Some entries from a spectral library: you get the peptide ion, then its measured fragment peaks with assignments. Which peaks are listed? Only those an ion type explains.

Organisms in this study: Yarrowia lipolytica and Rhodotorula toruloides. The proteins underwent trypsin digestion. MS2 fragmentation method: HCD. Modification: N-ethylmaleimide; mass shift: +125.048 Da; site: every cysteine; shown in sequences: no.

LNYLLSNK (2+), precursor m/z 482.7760
(129.101 22) y1-H2O
(130.085 4) y1-NH3
(136.075 22) imm(Y)
(147.112 12) y1
(173.128 6) internal LS-CO
(183.112 25) internal LS-H2O
(200.138 10) a2
(201.122 4) internal LS
(211.106 25) b2-NH3
(228.133 60) b2
(244.128 6) y2-NH3
(249.159 7) internal YL-CO
(261.154 13) y2
(277.154 9) internal YL
(331.159 6) y3-NH3
(348.187 46) y3
(374.169 5) b3-NH3
(391.197 22) b3
(443.260 5) y4-H2O
(461.272 58) y4
(474.263 4) prec-NH3^2+
(574.355 51) y5
(737.419 100) y6
(834.436 13) y7-NH3
(851.461 65) y7
Match confidence: 0.99

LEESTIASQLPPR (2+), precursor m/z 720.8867
(175.117 26) y1
(195.112 12) internal PP
(215.137 25) a2
(243.132 42) b2
(369.223 100) y3
(372.174 14) b3
(482.307 16) y4
(542.241 12) b5-H2O
(610.372 9) y5
(697.399 45) y6
(768.435 84) y7
(881.517 39) y8
(982.559 22) y9
(1069.593 35) y10
(1072.544 13) b10
(1198.636 37) y11
Match confidence: 0.99

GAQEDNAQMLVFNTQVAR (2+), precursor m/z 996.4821
(129.065 4) b2
(175.118 16) y1
(246.155 13) y2
(257.124 10) b3
(258.108 8) internal QE
(345.224 9) y3
(373.135 4) internal QED
(386.167 5) b4
(430.154 3) internal EDNA
(473.282 8) y4
(501.193 7) b5
(574.330 12) y5
(597.225 3) b6-H2O
(598.211 13) b6-NH3
(615.235 5) b6
(668.261 5) b7-H2O
(669.249 19) b7-NH3
(686.275 15) b7
(688.373 34) y6
(796.318 3) b8-H2O
(797.308 10) b8-NH3
(814.329 6) b8
(818.413 5) y7-NH3
(835.441 100) y7
(923.440 4) y16-H2O^2+
(927.365 4) b9-H2O
(928.349 8) b9-NH3
(934.510 72) y8
(945.374 6) b9
(987.968 3) prec-NH3^2+
(1041.428 7) b10-NH3
(1047.593 64) y9
(1058.456 6) b10
(1139.514 3) b11-H2O
(1140.493 6) b11-NH3
(1157.518 8) b11
(1178.632 72) y10
(1289.664 8) y11-NH3
(1306.691 61) y11
(1360.705 3) y12-NH3
(1377.728 29) y12
(1491.769 18) y13
(1606.793 20) y14
(1735.841 7) y15
Match confidence: 0.99

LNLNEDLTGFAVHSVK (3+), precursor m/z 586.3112
(120.080 37) imm(F)
(147.112 14) y1
(200.139 23) a2
(211.107 27) b2-NH3
(228.134 97) b2
(244.092 11) internal NE
(246.181 12) y2
(333.213 19) y3
(341.218 9) b3
(357.176 6) internal LNE
(359.119 11) internal NED
(394.225 9) y7^2+
(422.737 14) y8^2+
(470.272 30) y4
(472.203 13) internal LNED
(473.261 19) y9^2+
(569.339 22) y5
(580.636 13) prec-NH3^3+
(640.376 36) y6
(642.831 18) y12-H2O^2+
(651.837 33) y12^2+
(682.307 8) b6-NH3
(699.331 15) b6
(700.343 12) y13-NH3^2+
(708.858 76) y13^2+
(765.399 100) y14^2+
(787.442 21) y7
(813.907 21) y15-NH3^2+
(822.420 58) y15^2+
(844.464 75) y8
(945.511 60) y9
(1173.617 23) y11
(1302.661 12) y12
(1416.700 5) y13
Match confidence: 0.99